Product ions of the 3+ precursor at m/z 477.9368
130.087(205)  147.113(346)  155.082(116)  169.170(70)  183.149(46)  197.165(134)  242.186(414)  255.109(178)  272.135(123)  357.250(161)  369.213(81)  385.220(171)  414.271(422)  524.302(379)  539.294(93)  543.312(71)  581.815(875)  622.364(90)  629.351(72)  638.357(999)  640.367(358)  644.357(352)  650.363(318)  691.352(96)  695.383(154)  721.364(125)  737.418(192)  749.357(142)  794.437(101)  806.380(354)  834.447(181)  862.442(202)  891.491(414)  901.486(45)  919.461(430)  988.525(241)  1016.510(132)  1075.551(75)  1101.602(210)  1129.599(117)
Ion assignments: 147.113 = y1 | 357.250 = y3 | 414.271 = y4 | 543.312 = y5 | 640.367 = y6 | 737.418 = y7 | 369.213 = y7(2+) | 794.437 = y8 | 891.491 = y9 | 524.302 = y10(2+) | 581.815 = y11(2+) | 638.357 = b5 | 695.383 = b6 | 1075.551 = b10 | 130.087 = y1-NH3 | 629.351 = y12-H2O(2+) | 242.186 = a2 | 155.082 = internal-PG | 272.135 = internal-DR | 385.220 = internal-LDR
First choice: [+57.0215]-VLDRPGPPEGPLK, 70%

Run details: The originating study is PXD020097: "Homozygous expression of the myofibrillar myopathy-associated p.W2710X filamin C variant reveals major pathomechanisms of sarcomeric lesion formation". Sample from Mus musculus. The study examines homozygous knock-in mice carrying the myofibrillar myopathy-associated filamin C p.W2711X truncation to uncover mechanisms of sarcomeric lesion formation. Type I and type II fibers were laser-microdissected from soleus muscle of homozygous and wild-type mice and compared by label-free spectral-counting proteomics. Experimental condition: material: soleus muscle fiber sarcoplasm, laser-microdissected; extract: tryptic digest. Protein cleavage by trypsin. MS/MS acquired on Q Exactive.